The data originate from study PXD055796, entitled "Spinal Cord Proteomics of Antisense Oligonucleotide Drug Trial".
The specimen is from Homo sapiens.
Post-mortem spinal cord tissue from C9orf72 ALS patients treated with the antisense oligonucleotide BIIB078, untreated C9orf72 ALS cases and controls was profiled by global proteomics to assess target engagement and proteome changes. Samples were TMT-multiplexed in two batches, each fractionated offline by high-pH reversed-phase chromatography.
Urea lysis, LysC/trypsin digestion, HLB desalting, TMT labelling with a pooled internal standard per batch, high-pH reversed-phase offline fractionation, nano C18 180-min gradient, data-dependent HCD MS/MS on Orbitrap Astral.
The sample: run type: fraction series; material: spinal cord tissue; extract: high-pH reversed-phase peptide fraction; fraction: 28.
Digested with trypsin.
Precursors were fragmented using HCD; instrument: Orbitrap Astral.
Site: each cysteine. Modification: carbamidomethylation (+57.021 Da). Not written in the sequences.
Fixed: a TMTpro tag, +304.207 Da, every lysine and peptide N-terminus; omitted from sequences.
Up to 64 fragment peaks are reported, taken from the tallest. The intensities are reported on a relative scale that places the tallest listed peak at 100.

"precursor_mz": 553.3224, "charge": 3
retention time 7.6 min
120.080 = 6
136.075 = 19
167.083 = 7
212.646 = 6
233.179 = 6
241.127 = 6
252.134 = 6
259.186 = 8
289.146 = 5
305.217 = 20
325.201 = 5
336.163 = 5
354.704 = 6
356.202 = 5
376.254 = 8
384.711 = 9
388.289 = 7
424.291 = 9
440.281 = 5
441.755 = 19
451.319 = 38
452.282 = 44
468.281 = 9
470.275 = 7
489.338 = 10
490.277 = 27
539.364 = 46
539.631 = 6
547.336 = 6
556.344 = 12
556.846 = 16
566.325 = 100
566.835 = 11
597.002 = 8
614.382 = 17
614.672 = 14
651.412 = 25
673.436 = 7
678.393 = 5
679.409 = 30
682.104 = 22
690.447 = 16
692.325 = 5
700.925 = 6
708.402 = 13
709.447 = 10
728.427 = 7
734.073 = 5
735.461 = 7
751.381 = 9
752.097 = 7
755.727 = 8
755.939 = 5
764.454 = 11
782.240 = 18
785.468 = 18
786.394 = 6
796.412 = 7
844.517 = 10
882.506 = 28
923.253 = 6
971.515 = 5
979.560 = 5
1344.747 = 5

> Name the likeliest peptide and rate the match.
FNLPPGNYK
Chance of being right: 99%
Alternative assignments: none close

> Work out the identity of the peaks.
120.08 (Imm-F) | 136.08 (Imm-Y) | 252.13 (internal-PPG) | 305.22 (intact tag) | 356.20 (y3-NH3^2) | 384.71 (y4-NH3^2) | 424.29 (a1) | 441.76 (y5^2) | 451.32 (y1) | 452.28 (b1) | 490.28 (y6^2) | 566.33 (b2) | 614.38 (y2) | 651.41 (a3) | 679.41 (b3) | 728.43 (y3) | 882.51 (y5) | 979.56 (y6)